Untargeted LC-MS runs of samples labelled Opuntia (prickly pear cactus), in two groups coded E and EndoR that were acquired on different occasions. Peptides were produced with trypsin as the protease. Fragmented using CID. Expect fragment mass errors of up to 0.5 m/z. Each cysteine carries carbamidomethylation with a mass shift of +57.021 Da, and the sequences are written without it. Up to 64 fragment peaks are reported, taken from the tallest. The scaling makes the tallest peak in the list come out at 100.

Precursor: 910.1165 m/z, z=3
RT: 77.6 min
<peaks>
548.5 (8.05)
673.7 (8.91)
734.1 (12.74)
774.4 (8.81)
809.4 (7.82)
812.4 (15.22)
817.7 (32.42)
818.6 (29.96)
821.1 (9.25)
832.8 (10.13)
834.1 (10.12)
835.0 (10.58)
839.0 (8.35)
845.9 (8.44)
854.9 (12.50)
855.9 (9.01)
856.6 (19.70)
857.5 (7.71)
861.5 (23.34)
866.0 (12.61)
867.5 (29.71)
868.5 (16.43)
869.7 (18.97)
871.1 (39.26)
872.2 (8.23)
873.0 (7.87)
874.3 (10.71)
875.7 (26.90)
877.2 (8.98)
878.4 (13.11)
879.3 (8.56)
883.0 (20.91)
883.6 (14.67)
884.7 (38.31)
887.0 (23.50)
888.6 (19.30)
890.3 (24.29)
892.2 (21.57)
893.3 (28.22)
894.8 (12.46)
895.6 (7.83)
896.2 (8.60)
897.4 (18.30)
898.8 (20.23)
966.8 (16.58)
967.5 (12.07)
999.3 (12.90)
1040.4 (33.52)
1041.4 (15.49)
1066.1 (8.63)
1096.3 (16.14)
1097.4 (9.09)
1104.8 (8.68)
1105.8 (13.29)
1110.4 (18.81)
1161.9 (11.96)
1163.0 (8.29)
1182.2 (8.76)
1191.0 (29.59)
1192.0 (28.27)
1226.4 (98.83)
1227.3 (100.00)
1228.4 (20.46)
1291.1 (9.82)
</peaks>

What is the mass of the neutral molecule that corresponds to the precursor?
That works out to 2727.328 Da: (m/z − 1.00728) × 3.

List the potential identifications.
1) YLAGDEFSLADLSHLPNSM(ox)YLVTR - 0.99

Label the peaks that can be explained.
ion	m/z
y8	999.3
y18 2+	1040.4
y21 2+	1191.0
y22 2+	1226.4
b22 2+	1227.3

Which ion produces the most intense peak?
That peak, m/z 1227.3, is b22 2+: the first 22 residues (YLAGDEFSLADLSHLPNSMYLV), charge 2+.